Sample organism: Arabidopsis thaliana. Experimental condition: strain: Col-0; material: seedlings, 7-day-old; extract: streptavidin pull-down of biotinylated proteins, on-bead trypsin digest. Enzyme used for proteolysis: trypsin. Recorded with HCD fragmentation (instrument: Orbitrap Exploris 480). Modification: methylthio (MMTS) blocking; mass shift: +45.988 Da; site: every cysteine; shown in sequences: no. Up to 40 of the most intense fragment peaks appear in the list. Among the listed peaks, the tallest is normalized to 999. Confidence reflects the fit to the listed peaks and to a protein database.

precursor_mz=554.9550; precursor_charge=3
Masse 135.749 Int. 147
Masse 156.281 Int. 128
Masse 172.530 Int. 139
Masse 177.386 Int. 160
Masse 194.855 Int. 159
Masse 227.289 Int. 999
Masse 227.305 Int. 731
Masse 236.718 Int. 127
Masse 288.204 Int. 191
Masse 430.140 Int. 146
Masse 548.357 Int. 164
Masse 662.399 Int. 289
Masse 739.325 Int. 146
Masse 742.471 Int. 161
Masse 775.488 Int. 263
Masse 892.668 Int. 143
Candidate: TTNPDDIMLNFIIR 90%
Mods: none; Molecular formula: C73H119N19O23S; Error: -0.9 ppm; Cleavages seen: 4 of 13; Order taken from the database: T1-M8, F11-I12, I13-R14
Interpreted peaks:
288.204: y2
548.357: y4
662.399: y5
739.325: b7-18
775.488: y6